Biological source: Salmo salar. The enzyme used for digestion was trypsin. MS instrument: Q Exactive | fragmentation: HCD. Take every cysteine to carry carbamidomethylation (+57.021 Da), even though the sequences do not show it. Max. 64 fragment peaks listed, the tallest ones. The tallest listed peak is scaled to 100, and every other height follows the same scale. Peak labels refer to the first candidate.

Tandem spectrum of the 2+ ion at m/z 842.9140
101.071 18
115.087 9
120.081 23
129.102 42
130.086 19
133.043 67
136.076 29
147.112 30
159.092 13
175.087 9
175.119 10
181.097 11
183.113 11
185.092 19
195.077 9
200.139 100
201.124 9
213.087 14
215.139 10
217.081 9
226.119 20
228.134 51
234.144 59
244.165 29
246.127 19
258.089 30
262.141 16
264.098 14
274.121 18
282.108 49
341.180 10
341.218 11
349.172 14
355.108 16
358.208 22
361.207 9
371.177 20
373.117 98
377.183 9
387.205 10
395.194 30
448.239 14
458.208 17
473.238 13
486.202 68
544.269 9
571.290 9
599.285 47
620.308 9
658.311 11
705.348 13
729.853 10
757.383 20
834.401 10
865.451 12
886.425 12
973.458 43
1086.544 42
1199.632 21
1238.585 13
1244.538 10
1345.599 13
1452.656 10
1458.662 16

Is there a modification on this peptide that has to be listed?
No, there is none to report.

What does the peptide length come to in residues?
It contains 15 residues.

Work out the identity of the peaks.
129.102 (y1-H2O); 130.086 (y1-NH3); 133.043 (immonium C(cam)); 147.112 (y1); 185.092 (a2); 195.077 (b2-H2O); 213.087 (b2); 244.165 (y2); 341.180 (y3-NH3); 355.108 (b3-H2O); 358.208 (y3); 371.177 (PCL internal); 373.117 (b3); 387.205 (CLI internal); 458.208 (a4); 473.238 (y4); 486.202 (b4); 544.269 (y5); 571.290 (a5); 599.285 (b5); 658.311 (y6); 757.383 (y7); 834.401 (parent-NH3 2+); 886.425 (y8); 973.458 (y9); 1086.544 (y10); 1199.632 (y11)

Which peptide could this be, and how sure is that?
DPCLIISEVNADNPK 99%